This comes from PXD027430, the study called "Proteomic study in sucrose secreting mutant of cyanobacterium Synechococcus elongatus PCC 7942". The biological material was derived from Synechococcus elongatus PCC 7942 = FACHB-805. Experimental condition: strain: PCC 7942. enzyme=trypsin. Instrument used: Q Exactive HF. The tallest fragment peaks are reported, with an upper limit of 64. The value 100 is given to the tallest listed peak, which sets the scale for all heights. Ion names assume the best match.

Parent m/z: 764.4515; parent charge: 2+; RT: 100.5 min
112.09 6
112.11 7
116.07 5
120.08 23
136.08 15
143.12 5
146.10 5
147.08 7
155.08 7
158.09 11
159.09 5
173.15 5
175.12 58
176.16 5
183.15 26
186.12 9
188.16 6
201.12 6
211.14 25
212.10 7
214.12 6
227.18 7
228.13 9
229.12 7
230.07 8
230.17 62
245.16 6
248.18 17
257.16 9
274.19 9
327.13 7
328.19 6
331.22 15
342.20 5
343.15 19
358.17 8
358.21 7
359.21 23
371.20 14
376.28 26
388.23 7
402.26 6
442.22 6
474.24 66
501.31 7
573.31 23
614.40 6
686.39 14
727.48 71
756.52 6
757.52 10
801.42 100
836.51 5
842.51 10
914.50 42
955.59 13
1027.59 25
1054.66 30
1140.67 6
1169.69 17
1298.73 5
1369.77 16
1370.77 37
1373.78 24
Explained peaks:
m/z 175.12: y1 +R
m/z 274.19: y2 +V
m/z 388.23: y3 +N
m/z 501.31: y4 +L
m/z 614.40: y5 +L
m/z 727.48: y6 +I
m/z 842.51: y7 +D
m/z 955.59: y8 +L
m/z 1054.66: y9 +V
m/z 1169.69: y10 +D
m/z 359.21: b1 +[TMT6plex]-E
m/z 474.24: b2 +D
m/z 573.31: b3 +V
m/z 686.39: b4 +L
m/z 801.42: b5 +D
m/z 914.50: b6 +I
m/z 1027.59: b7 +L
m/z 1140.67: b8 +L
m/z 158.09: y1-NH3
m/z 257.16: y2-NH3
m/z 371.20: y3-NH3
m/z 331.22: a1
m/z 186.12: internal NV-CO
m/z 201.12: internal LD-CO
m/z 214.12: internal NV
m/z 227.18: internal IL
m/z 228.13: internal LN
m/z 229.12: internal LD
m/z 328.19: internal DVL
m/z 342.20: internal LDI
m/z 112.09: immonium R-NH3
m/z 230.17: whole tag
Proposed sequence: [TMT6plex]-EDVLDILLNVR
Est. probability: 99%
PTMs: a TMT 6/10/11-plex tag on the N-terminus | Monoisotopic mass: 1526.8871 Da | Precursor error: +0.9 ppm | Intensity explained: 66% | Bonds covered: 10 of 10 | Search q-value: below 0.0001 | Protein: DNA-directed RNA polymerase subunit alpha (rpoA, Q31L30) | Observed mass: 1526.888 Da